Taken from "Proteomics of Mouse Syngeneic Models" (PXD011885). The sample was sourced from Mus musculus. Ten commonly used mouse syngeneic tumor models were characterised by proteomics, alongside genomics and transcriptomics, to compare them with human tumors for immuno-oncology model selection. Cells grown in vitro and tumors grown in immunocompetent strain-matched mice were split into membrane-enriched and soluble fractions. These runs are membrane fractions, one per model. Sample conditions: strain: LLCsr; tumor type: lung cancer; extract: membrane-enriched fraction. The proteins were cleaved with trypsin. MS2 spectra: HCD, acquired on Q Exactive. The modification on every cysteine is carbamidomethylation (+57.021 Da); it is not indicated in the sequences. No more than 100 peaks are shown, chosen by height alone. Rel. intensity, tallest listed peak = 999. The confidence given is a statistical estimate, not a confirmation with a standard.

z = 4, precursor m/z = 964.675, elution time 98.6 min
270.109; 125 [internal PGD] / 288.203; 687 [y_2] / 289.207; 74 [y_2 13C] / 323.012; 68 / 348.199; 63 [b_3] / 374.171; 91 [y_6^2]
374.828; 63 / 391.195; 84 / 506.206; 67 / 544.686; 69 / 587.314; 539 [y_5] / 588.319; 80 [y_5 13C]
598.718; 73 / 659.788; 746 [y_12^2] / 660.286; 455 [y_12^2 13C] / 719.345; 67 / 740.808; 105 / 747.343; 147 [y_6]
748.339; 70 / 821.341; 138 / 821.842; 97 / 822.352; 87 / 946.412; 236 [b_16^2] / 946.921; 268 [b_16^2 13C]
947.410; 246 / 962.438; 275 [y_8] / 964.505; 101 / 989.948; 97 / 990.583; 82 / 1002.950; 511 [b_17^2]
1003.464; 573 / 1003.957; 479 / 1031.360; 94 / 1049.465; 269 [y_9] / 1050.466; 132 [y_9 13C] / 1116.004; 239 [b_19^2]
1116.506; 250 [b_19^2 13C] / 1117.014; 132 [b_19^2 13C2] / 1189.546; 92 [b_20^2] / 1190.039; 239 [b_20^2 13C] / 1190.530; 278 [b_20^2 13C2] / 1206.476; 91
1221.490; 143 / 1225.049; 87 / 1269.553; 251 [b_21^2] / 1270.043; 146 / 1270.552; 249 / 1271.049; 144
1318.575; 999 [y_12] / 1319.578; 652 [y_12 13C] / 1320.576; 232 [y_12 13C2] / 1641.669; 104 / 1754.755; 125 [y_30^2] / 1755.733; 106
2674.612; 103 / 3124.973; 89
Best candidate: LHPAGWLCRPPTDDCDLPEFCPGDSSQCPSDIR
Match probability: 90%
Other candidates: nothing close
Matched intensity: 68%
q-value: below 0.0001
Source protein: Disintegrin and metalloproteinase domain-containing protein 15 (Adam15, O88839)
Residues: 474-506
Protein's organism: Mus musculus
Stretches of unproven order: L1-P3, A4-D16, P18-E19, P22-D24, S26-Q27, P29-D31, I32-R33